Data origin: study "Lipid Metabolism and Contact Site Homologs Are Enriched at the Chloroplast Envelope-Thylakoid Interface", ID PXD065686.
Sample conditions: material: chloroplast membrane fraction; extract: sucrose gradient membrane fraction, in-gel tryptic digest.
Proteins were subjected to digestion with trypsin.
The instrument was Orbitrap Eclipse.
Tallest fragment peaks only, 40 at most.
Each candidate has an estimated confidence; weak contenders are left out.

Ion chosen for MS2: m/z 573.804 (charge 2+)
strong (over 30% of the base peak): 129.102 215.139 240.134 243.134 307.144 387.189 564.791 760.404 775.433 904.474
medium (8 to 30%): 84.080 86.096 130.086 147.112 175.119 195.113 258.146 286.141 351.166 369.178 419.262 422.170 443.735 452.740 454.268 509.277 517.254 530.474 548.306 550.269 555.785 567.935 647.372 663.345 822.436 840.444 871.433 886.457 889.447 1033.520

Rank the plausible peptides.
  LEEGAVESGKK (prob. 99%)

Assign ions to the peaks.
147.112,y1
419.262,y4
548.306,y5
647.372,y6
775.433,y8
904.474,y9
452.740,y9^2
1033.520,y10
243.134,b2
129.102,y1-18
130.086,y1-17
886.457,y9-18
443.735,y9-18^2
215.139,a2
387.189,internal AVES
84.080,K-17 immonium
86.096,L/I immonium

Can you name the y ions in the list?
y1, y4, y5, y6, y8, y9 and y10.

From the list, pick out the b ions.
b2.

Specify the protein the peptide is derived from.
prolycopene isomerase (KIW84_062501, A0A9D4W8L5, Pisum sativum), residues 93 to 103.

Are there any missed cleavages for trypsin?
Missed after K10; count 1.